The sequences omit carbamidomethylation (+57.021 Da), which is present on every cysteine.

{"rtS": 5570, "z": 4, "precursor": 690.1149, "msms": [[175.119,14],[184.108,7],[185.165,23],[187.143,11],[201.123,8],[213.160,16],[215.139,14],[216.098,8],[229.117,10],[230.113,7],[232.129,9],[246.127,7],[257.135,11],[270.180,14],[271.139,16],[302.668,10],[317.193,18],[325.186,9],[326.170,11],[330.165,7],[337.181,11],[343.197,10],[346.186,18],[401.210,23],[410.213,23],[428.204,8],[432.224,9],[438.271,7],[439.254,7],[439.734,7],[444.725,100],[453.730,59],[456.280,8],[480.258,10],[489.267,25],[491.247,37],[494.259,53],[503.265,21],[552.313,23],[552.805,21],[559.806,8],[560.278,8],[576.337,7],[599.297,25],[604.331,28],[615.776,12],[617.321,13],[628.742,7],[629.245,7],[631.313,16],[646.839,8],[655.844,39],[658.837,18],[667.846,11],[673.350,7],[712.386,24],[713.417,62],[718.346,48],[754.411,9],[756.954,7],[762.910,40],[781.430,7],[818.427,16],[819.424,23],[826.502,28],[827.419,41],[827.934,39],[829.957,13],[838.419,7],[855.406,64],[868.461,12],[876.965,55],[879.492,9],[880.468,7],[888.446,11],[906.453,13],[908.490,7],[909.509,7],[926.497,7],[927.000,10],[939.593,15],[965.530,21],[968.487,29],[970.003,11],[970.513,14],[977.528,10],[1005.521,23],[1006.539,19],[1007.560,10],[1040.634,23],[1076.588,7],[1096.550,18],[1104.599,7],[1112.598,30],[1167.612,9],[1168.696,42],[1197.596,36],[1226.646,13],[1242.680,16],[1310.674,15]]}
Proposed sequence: [+43.0058]-GRPHLSQSVVETLLTQLHSAQDAAR
Conf.: confident, 99%
Could also be: nothing close
Modified residues: carbamylation on the N-terminus
Precursor mass error: -0.5 ppm
Matched intensity: 64%
Bonds covered: 21 of 24
Source protein: Integrator complex subunit 7 (INTS7, Q9NVH2)
Position in protein: 422-446
Residues whose order the peaks leave open: G1-R2, P3-H4
Assignments: y1 175.119, int TL-CO 187.143, int LS 201.123, int TL 215.139, int SQ 216.098, int VE 229.117, int TQ 230.113, b4++ 246.127, b2 257.135, b5++ 302.668, y3 317.193, int LTQ-H2O 325.186, int VET 330.165, b6-H2O++ 337.181, int LTQ 343.197, b6++ 346.186, b7-H2O++ 401.210, b7++ 410.213, y8++ 428.204, y4 432.224, b8-H2O++ 444.725, b8++ 453.730, int LLTQ 456.280, int TQLH 480.258, b4 491.247, b9-H2O++ 494.259, b9++ 503.265, b10++ 552.805, y5 560.278, a5 576.337, y11++ 599.297, b5 604.331, b11++ 617.321, y6 631.313, y12-H2O++ 646.839, y12++ 655.844, b12-H2O++ 658.837, b12++ 667.846, b6-H2O 673.350, y13++ 712.386, y7 718.346, y14++ 762.910, y15-H2O++ 818.427, b7 819.424, y8 855.406, y16-NH3++ 868.461, y16++ 876.965, b8-H2O 888.446, b8 906.453, y17++ 926.497, y17++ iso1 927.000, y9 968.487, a9 977.528, b9 1005.521, a10 1076.588, y10 1096.550, b10 1104.599, y11 1197.596, y12 1310.674

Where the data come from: Organism: Homo sapiens. The sample: strain: NB4; material: cells; medium: RPMI-1640; method: label-free nanoLC-MS/MS, Q Exactive, Top10 HCD. Proteins were cut into peptides with trypsin. The fragmentation method was HCD.